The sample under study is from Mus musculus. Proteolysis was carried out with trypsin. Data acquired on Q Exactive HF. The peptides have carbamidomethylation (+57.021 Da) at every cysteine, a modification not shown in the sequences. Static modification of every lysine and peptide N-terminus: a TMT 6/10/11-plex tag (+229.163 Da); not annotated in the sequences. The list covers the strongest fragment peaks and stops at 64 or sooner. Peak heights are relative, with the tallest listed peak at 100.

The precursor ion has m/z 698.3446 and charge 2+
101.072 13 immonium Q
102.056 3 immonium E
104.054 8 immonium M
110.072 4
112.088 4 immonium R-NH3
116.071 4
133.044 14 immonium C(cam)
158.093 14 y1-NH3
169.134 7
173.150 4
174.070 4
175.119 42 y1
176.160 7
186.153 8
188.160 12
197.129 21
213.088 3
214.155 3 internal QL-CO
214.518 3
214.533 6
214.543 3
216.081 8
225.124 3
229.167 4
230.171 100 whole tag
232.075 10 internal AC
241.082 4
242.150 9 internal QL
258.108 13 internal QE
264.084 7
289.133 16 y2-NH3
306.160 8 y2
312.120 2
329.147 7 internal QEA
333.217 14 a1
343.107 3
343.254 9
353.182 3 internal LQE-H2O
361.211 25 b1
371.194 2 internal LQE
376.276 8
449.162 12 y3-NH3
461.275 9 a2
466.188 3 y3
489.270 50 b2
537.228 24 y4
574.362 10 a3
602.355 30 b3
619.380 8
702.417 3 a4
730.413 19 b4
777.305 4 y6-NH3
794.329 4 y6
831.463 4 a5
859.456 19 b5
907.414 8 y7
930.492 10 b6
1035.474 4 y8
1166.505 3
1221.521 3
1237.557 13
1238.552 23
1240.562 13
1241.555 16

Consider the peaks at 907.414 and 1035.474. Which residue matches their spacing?
Difference 128.060, in line with glutamine (Q) (residue mass 128.059).

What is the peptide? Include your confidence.
1. MQLQEACMR, probability 99%